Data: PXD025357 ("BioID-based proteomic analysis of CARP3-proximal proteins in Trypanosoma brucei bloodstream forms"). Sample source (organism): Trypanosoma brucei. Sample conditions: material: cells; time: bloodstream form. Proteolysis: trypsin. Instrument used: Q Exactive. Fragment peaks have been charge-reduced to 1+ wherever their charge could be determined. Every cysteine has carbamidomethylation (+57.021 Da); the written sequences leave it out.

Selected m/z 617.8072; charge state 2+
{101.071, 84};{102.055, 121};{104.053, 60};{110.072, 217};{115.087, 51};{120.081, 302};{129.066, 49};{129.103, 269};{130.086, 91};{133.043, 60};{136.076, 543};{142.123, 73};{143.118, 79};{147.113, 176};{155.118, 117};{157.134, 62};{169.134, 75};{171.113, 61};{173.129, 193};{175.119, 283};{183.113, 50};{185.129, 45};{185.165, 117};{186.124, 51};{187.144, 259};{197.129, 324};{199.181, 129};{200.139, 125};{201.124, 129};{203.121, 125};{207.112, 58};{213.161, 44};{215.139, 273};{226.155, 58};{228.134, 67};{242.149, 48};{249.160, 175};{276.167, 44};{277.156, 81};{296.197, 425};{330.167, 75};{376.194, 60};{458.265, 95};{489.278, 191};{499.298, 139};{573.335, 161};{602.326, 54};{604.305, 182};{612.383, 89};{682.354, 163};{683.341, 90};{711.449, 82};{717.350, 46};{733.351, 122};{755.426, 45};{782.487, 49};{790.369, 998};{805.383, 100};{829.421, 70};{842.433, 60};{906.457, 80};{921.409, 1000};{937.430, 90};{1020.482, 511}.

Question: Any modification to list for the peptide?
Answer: No, none.

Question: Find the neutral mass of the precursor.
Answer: Result 1233.600 Da; calc: (m/z − 1.00728) × 2.

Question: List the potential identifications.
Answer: LTVMGEDLSNR
Posterior probability: 99%

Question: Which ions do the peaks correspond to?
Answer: {"921.409": "y8", "790.369": "y7", "1020.482": "y9", "296.197": "b3-H2O", "197.129": "b2-H2O", "175.119": "y1", "215.139": "b2", "187.144": "a2", "173.129": "int. TV-CO", "489.278": "y4", "604.305": "y5", "201.124": "int. TV", "733.351": "y6", "102.055": "immonium E", "376.194": "y3", "104.053": "immonium M", "183.113": "int. TV-H2O"}